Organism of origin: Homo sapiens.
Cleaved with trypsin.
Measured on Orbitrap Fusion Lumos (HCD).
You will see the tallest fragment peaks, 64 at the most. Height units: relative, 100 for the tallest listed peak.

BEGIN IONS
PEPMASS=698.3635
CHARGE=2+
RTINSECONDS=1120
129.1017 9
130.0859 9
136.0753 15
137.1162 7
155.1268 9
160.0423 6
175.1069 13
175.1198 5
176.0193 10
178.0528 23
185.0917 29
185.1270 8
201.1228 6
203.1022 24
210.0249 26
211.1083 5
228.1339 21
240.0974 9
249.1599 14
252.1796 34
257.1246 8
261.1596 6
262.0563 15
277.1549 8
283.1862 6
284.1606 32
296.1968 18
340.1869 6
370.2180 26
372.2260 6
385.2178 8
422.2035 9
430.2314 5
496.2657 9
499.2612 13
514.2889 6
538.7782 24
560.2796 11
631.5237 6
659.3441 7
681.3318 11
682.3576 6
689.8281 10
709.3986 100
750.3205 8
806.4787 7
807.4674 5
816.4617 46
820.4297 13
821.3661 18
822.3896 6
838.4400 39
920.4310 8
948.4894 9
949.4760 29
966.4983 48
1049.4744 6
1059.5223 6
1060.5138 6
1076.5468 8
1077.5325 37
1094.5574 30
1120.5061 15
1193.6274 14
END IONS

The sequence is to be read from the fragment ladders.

Neutral mass 1394.712 Da (precursor m/z 698.3635, 2+).

y ions read from the C-terminal end; the starting point is water plus a proton (19.018):
y1 155.1268: +136.1090 = K(+8.01)
y? 283.1862: +128.0594 = a mass that would fit Q, or A + G
y? 370.2180: +87.0318 = S
y? 499.2612: +129.0432 = E
y? 709.3986: +210.1374 = a mass that would fit L/I + P
y? 838.4400: +129.0414 = E
y? 966.4983: +128.0583 = Q
y? 1094.5574: +128.0591 = Q
y? 1193.6274: +99.0700 = V
Subtract the last y ion from the whole peptide (MH+): 202.09 = a mass that would fit A + M, or T + T

b series read N-terminus first; origin at a proton (1.007):
b2 203.1022: +202.0949 = a mass that would fit A + M, or T + T
b4 430.2314: +227.1292 = a mass that would fit A + R, or L/I + N, or Q + V

From these steps alone: [202.0949]VQQE[210.1374]ES[128.0594]K[+8.0142].

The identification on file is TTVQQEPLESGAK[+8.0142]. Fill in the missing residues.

Gap 202.0949 -> TT (202.095)
Gap 210.1374 -> PL (210.137)
Gap 128.0594 -> GA (128.059)
Whole peptide: calculated 1394.713 Da, measured 1394.712.

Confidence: 99%
Matched peaks:
y7: 709.3986
y9: 966.4983
y8: 838.4400
y10-NH3: 1077.5325
b3-H2O: 284.1606
y10: 1094.5574
y9-NH3: 949.4760
b2-H2O: 185.0917
y4: 370.2180
b2: 203.1022
y10-H2O++: 538.7782
VQ internal: 228.1339
y11: 1193.6274
y5: 499.2612
y8-H2O: 820.4297
a2: 175.1069
y1: 155.1268
y9-H2O: 948.4894
y10-H2O: 1076.5468
QQ internal: 257.1246
y1-H2O: 137.1162
TV internal: 201.1228
y3: 283.1862
EPL internal: 340.1869
b4: 430.2314